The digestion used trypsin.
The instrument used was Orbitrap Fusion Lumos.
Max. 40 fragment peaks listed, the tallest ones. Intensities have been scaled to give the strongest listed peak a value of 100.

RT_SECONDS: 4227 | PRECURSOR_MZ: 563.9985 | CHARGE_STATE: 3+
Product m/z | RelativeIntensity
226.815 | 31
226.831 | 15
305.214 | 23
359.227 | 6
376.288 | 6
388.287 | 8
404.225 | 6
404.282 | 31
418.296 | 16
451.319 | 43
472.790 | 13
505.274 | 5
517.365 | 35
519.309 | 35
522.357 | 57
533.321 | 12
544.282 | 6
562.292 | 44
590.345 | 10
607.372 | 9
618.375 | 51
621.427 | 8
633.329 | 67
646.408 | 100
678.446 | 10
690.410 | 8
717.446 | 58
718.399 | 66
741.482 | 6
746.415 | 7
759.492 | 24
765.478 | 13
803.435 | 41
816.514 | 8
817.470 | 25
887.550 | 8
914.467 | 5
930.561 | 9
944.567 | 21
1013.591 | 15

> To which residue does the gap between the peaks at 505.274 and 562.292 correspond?
Observed 57.018, residue mass 57.021, matched to glycine (G).

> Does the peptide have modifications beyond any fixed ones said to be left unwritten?
Yes, the peptide is modified: a TMTpro tag on the N-terminus.

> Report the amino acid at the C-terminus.
The residue is arginine (R).

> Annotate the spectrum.
- intact tag, 305.214
- a1, 376.288
- y4, 404.225
- b1, 404.282
- y5, 505.274
- b2, 517.365
- y6-H2O, 544.282
- y6, 562.292
- y7, 633.329
- b3, 646.408
- b4-H2O, 741.482
- y8, 746.415
- b4, 759.492
- y9, 803.435
- b5, 887.550
- y10-NH3, 914.467
- b6, 944.567

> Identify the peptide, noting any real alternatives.
(+304.21)-VIELQGIAGTSAAR
Reliability: confident, 99%

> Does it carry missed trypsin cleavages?
None.